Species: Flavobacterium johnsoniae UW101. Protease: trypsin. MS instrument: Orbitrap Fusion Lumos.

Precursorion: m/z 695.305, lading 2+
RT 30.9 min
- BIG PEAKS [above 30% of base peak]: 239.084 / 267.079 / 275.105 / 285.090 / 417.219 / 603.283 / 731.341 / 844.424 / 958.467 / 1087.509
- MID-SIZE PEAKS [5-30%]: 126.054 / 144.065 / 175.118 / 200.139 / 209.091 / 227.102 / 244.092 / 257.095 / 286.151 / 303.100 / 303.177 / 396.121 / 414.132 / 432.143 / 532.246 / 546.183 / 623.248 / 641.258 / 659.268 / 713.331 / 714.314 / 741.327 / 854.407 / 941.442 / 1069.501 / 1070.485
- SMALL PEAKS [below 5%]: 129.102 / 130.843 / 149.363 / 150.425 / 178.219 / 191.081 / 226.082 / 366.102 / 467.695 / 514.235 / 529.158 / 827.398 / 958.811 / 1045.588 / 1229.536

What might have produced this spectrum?
[Delta:H(2)C(2)]-EM[Oxidation]ENLQADNQR (good, 90%)

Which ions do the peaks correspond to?
mz,ion
731.341,y(6)
603.283,y(5)
958.467,y(8)
1087.509,y(9)
417.219,y(3)
844.424,y(7)
275.105,a(2)
285.090,b(2)-H2O
714.314,y(6)-NH3
532.246,y(4)
303.100,b(2)
1070.485,y(9)-NH3
941.442,y(8)-NH3
175.118,y(1)
432.143,b(3)
659.268,b(5)
303.177,y(2)
546.183,b(4)
414.132,b(3)-H2O
713.331,y(6)-H2O
244.092,int(EN)
1069.501,y(9)-H2O
641.258,b(5)-H2O
286.151,y(2)-NH3
827.398,y(7)-NH3
226.082,int(EN-H2O)
529.158,b(4)-NH3
514.235,y(4)-H2O

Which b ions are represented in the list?
b2, b3, b4 and b5.

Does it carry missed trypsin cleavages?
None.